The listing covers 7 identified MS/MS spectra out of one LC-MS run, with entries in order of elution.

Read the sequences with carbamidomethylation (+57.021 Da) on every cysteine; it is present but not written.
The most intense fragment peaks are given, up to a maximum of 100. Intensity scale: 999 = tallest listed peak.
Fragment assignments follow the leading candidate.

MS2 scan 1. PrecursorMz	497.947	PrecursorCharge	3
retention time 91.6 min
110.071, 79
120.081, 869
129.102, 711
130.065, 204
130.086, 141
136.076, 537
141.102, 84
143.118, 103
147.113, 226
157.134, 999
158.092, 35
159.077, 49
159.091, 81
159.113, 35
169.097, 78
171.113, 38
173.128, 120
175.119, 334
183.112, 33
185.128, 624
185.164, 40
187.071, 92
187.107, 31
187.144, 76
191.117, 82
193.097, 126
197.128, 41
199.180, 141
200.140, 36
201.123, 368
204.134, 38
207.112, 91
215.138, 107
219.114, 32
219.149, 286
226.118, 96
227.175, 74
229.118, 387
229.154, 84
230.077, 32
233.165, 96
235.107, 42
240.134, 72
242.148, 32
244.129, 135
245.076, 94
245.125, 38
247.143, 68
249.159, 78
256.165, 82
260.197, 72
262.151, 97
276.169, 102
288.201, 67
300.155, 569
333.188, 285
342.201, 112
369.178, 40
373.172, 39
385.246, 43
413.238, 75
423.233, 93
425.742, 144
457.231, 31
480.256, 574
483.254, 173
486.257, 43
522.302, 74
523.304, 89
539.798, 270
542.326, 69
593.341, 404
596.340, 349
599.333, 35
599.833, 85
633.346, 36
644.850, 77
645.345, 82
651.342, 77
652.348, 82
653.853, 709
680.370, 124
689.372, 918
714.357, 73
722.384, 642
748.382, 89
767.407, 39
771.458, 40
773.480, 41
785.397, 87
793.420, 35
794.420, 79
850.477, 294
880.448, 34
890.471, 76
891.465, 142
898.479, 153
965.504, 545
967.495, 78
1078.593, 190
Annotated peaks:
175.119: y1
262.151: y2
333.188: y3
480.256: y4
593.341: y5
722.384: y6
850.477: y7
425.742: y7^2
965.504: y8
483.254: y8^2
1078.593: y9
539.798: y9^2
596.340: y10^2
653.853: y11^2
689.372: y12^2
185.128: b2
300.155: b3
413.238: b4
898.479: b8
158.092: y1-NH3
245.125: y2-NH3
644.850: y11-H2O^2
645.345: y11-NH3^2
680.370: y12-H2O^2
157.134: a2
385.246: a4
159.077: internal AS
187.071: internal AD
191.117: internal FA-CO
199.180: internal LL-CO
201.123: internal DL-CO
219.114: internal FA
227.175: internal LL
229.118: internal DL
244.129: internal DK
342.201: internal DLL
373.172: internal DKE
457.231: internal DLLD
486.257: internal LDKE
120.081: immonium F
Proposed sequence: IADLLDKEIFASR as its M+1 isotope [99%]
Mods: none
Molecular formula: C67H111N17O21
Bond coverage: 12 of 12
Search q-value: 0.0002
Order taken from the database: none

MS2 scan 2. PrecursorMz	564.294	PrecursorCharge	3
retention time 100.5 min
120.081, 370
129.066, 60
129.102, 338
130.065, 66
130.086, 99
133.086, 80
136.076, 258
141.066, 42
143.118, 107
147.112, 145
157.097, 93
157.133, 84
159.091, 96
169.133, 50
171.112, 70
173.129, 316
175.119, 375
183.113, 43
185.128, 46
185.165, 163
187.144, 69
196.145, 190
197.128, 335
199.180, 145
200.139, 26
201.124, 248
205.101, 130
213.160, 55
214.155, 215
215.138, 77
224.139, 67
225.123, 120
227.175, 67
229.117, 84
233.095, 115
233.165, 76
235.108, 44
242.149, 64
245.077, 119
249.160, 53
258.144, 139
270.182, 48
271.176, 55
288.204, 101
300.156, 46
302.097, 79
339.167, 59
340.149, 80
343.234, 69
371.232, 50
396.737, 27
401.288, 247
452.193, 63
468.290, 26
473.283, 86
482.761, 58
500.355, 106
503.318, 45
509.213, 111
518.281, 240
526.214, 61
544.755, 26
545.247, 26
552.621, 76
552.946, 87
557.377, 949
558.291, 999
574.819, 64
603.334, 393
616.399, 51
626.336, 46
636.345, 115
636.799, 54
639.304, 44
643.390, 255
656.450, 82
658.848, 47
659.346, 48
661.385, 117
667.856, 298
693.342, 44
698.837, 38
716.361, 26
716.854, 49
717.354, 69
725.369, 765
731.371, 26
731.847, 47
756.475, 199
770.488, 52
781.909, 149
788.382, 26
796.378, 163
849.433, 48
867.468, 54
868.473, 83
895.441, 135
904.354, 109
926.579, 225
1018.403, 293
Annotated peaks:
175.119: y1
288.204: y2
401.288: y3
500.355: y4
557.377: y5
656.450: y6
770.488: y7
482.761: y9^2
518.281: y10^2
574.819: y11^2
603.334: y12^2
667.856: y13^2
725.369: y14^2
781.909: y15^2
242.149: b2
271.176: y2-NH3
658.848: y13-H2O^2
659.346: y13-NH3^2
716.361: y14-H2O^2
716.854: y14-NH3^2
224.139: b2-H2O
225.123: b2-NH3
339.167: b3-H2O
340.149: b3-NH3
526.214: b5-NH3
639.304: b6-NH3
1018.403: b10-NH3
214.155: a2
558.291: precursor-H2O^3
129.066: internal AG
129.102: internal VG-CO
143.118: internal GI-CO
157.097: internal VG
157.133: internal IA-CO
171.112: internal GI
185.128: internal IA
185.165: internal VL-CO
199.180: internal LL-CO
201.124: internal LD-CO
213.160: internal VL
227.175: internal LL
229.117: internal LD
245.077: internal DE
270.182: internal GVL
300.156: internal EGI
302.097: internal DEG
717.354: y14-NH3^2 M+1
Proposed sequence: QLDEGIAGDNVGVLLR with a sodium ion in place of a proton (+21.982 Da); the site is not settled [90%]

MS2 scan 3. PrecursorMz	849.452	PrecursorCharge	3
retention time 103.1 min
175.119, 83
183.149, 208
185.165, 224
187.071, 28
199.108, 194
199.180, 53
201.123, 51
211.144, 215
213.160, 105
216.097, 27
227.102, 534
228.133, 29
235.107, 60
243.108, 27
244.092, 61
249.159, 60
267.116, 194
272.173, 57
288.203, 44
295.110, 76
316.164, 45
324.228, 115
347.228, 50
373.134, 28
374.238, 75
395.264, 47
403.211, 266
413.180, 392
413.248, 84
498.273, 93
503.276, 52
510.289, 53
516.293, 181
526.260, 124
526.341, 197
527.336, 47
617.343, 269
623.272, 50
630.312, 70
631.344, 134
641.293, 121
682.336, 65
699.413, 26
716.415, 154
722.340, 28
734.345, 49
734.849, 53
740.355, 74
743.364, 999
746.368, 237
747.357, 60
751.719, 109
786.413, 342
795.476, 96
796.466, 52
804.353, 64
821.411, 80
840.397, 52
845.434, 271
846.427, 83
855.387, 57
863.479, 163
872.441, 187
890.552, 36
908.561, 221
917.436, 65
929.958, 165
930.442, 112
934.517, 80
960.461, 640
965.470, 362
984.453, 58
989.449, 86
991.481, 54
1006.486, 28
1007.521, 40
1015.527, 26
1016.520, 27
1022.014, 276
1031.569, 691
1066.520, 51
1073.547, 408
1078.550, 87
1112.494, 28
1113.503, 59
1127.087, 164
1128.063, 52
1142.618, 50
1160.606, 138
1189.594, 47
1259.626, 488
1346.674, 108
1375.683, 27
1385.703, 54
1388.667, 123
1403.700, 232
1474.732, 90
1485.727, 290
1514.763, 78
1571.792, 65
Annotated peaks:
175.119: y1
403.211: y3
516.293: y4
617.343: y5
716.415: y6
863.479: y7
934.517: y8
1031.569: y9
1160.606: y10
1346.674: y12
1403.700: y13
1474.732: y14
413.248: b4
526.341: b5
795.476: b8
908.561: b9
1514.763: b15
1015.527: b20^2
1142.618: y10-H2O
1385.703: y13-H2O
890.552: b9-H2O
244.092: internal GGE
316.164: internal PAF
373.134: internal GGEE
Proposed sequence: VANKIPATIYAGGEEPAFVTLPMR as its M+1 isotope [99%]
Mods: none
Molecular formula: C116H185N29O33S
Bond coverage: 16 of 23
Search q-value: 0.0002
Order taken from the database: V1-K4, P6-T8, G13-E14, P22-M23

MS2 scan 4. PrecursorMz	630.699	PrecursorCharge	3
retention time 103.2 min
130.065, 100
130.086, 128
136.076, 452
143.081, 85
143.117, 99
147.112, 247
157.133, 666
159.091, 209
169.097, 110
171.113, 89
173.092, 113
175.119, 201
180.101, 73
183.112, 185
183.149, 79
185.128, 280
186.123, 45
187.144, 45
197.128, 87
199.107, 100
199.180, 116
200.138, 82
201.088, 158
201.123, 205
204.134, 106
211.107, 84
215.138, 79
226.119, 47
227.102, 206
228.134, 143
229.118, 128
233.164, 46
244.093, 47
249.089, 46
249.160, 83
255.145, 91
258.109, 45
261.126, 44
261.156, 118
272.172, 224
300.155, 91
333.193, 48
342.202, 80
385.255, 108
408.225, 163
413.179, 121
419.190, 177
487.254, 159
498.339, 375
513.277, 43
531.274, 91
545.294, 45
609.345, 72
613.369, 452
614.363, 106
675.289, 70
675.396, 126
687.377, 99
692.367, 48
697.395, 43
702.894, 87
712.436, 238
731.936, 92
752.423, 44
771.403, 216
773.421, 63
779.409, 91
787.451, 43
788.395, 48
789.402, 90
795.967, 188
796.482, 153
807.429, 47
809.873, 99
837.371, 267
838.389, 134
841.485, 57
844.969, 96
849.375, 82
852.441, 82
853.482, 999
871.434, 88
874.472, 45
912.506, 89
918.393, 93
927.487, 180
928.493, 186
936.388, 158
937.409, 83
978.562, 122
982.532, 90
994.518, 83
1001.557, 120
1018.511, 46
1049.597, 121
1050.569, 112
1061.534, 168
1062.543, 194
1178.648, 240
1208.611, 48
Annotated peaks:
175.119: y1
272.172: y2
385.255: y3
498.339: y4
613.369: y5
712.436: y6
841.485: y7
912.506: y8
675.396: y12^2
731.936: y13^2
795.967: y14^2
853.482: y15^2
185.128: b2
300.155: b3
697.395: b6
978.562: b9
1049.597: b10
1178.648: b11
255.145: y2-NH3
787.451: y14-NH3^2
844.969: y15-NH3^2
157.133: a2
342.202: internal DLI
513.277: internal N[Deamidated]QIR
Proposed sequence: AIN[Deamidated]QIRPLAAEVDLIPR [99%]
Mods: deamidation on N3
Molecular formula: C84H144N24O25
Bond coverage: 13 of 16
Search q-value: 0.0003
Order taken from the database: A1-I2, P7-A9

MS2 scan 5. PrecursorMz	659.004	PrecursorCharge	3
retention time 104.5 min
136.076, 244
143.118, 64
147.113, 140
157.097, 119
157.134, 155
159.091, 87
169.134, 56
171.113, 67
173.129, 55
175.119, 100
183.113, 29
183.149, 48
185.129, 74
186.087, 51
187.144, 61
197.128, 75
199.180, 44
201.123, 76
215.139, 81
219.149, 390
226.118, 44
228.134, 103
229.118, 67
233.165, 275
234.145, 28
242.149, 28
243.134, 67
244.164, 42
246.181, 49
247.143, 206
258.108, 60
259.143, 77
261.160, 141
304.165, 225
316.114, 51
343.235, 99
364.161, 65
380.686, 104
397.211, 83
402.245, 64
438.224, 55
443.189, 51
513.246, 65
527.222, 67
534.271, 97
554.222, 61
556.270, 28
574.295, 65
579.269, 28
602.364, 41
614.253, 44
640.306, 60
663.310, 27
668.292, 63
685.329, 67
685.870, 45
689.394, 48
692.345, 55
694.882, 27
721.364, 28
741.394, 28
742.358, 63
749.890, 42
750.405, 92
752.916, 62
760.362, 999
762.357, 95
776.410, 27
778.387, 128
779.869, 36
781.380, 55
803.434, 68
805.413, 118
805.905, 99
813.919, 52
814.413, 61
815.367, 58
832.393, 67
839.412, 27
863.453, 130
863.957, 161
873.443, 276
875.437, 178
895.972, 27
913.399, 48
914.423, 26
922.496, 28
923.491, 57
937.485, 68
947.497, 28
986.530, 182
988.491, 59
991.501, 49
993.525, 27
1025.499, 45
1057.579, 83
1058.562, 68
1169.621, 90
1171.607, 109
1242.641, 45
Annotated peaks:
147.113: y1
234.145: y2
397.211: y3
534.271: y4
663.310: y5
760.362: y6
380.686: y6^2
873.443: y7
986.530: y8
1057.579: y9
1171.607: y10
1242.641: y11
157.097: b2
304.165: b3
742.358: y6-H2O
258.108: internal DAA
316.114: internal EDA
364.161: internal PEH
527.222: internal PEHY
614.253: internal PEHYS
136.076: immonium Y
Proposed sequence: GVFLEDAANALIPEHYSK as its M+1 isotope [99%]
Mods: none
Molecular formula: C90H136N22O28
Bond coverage: 13 of 17
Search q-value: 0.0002
Order taken from the database: G1-V2, L4-A7

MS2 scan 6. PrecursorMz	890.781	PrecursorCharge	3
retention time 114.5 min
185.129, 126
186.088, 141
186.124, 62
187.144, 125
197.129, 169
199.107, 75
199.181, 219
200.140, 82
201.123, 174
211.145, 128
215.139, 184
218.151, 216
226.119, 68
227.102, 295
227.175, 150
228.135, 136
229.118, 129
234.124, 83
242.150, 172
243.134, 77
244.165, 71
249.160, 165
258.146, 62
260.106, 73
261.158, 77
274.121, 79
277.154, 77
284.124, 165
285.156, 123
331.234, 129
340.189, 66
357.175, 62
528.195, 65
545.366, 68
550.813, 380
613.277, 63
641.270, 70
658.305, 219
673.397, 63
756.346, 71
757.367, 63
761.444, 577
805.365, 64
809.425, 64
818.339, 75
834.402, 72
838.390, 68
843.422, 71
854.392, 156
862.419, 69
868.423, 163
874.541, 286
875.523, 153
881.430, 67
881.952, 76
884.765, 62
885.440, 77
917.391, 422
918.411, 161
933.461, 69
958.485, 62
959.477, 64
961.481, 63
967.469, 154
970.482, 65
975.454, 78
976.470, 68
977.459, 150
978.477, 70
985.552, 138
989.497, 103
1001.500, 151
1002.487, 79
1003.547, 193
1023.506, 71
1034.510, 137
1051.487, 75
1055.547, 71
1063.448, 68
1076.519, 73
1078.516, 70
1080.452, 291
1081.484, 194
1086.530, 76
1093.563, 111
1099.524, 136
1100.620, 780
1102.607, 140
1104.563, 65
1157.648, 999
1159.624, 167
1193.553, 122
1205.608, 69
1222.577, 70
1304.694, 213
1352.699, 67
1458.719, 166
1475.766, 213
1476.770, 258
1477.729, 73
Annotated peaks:
218.151: y2
331.234: y3
545.366: y5
761.444: y7
874.541: y8
1100.620: y10
550.813: y10^2
1157.648: y11
1304.694: y12
1475.766: y14
658.305: b7
818.339: b8
917.391: b9
1080.452: b10
1193.553: b11
200.140: y2-H2O
201.123: y2-NH3
985.552: y9-H2O
1458.719: y14-NH3
528.195: b6-NH3
641.270: b7-NH3
1063.448: b10-NH3
185.129: internal AL
186.088: internal NA
187.144: internal TL-CO
197.129: internal TL-H2O
199.107: internal PE-CO
199.181: internal LL-CO
215.139: internal TL
227.102: internal PE
227.175: internal LL
243.134: internal EI
249.160: internal YL-CO
260.106: internal CV
274.121: internal LC
277.154: internal YL
284.124: internal GPE
285.156: internal LGN
340.189: internal PEI
1476.770: y14 M+1
Proposed sequence: AAGCNALCVYLGNFGPEISETLLAK as its M+2 isotope [98%]
Mods: only the fixed ones
Molecular formula: C117H186N30O37S2
Bond coverage: 13 of 24
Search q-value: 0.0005
Order taken from the database: A1-L7, G12-N13, P16-E17, S19-E20, T21-L22, A24-K25

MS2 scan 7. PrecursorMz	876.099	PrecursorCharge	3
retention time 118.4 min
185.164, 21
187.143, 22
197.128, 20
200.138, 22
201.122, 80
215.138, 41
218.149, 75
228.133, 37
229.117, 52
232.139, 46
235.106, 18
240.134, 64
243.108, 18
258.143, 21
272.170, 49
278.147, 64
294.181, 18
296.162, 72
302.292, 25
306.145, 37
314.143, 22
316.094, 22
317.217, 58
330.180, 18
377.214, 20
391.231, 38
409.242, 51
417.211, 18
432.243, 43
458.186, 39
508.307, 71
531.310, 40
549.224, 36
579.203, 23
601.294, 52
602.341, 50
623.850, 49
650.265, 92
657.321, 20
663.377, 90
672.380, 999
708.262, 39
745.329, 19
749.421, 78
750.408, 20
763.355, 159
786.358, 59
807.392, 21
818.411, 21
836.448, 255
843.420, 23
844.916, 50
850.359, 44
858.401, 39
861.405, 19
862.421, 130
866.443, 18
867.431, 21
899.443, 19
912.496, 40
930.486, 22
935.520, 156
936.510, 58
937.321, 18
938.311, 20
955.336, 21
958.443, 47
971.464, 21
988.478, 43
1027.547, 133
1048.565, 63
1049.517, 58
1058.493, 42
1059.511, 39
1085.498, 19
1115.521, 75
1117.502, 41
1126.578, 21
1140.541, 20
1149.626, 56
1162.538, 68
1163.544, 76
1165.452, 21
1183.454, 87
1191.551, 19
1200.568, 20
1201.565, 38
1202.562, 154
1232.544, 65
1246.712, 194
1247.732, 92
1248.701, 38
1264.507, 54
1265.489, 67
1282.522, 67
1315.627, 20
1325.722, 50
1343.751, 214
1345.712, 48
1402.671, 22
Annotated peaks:
218.149: y2
317.217: y3
432.243: y4
531.310: y5
602.341: y6
749.421: y7
836.448: y8
935.520: y9
1246.712: y12
623.850: y12^2
1343.751: y13
672.380: y13^2
579.203: b6
955.336: b9
1183.454: b11
1282.522: b12
200.138: y2-H2O
201.122: y2-NH3
1325.722: y13-H2O
663.377: y13-H2O^2
316.094: b3-H2O
708.262: b7-H2O
937.321: b9-H2O
938.311: b9-NH3
1165.452: b11-H2O
1264.507: b12-H2O
1265.489: b12-NH3
187.143: internal TL-CO
197.128: internal VP
215.138: internal TL
229.117: internal DI
235.106: internal SF
278.147: internal PPT-H2O
294.181: internal VPP
296.162: internal PPT
306.145: internal GTF
409.242: internal PPTL
458.186: internal NDID
508.307: internal PPTLV
Proposed sequence: DSMSGTFNDIDVPPTLVSFAVDVAK as its M+1 isotope [99%]
Mods: none
Molecular formula: C116H181N27O40S
Bond coverage: 13 of 24
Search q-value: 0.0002
Order taken from the database: D1-T6, F7-D9, I10-D11, P14-L16, A24-K25

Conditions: Digestion: trypsin.